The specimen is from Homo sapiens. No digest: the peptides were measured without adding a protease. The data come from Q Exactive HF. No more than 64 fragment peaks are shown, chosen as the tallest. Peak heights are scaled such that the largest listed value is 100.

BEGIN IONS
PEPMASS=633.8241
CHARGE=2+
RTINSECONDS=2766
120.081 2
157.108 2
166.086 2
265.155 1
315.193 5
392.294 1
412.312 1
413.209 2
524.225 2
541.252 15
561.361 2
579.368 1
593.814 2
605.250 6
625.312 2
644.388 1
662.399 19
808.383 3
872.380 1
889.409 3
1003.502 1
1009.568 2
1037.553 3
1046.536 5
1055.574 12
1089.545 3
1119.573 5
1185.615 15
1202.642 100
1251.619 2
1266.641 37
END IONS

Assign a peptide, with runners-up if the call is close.
RWM[Oxidation]DQRLVF (very strong)

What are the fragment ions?
120.081 [immonium F], 166.086 [y1+], 265.155 [y2+], 315.193 [a2+], 541.252 [b4-CH4SO+], 605.250 [b4+], 625.312 [precursor-NH3++], 662.399 [y5+], 872.380 [b6-NH3+], 889.409 [b6+], 1046.536 [y8-CH4SO+], 1266.641 [precursor+]

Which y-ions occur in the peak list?
y1, y2 and y5.

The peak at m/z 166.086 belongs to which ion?
The identity of the m/z 166.086 peak is y1+: the last residue (F), charge 1+.

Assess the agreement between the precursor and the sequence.
Using the theoretical m/z of 633.8242, one obtains an error of -0.2 ppm.

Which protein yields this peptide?
Gamma-aminobutyric acid receptor subunit pi (GABRP, O00591), residues 91 to 99.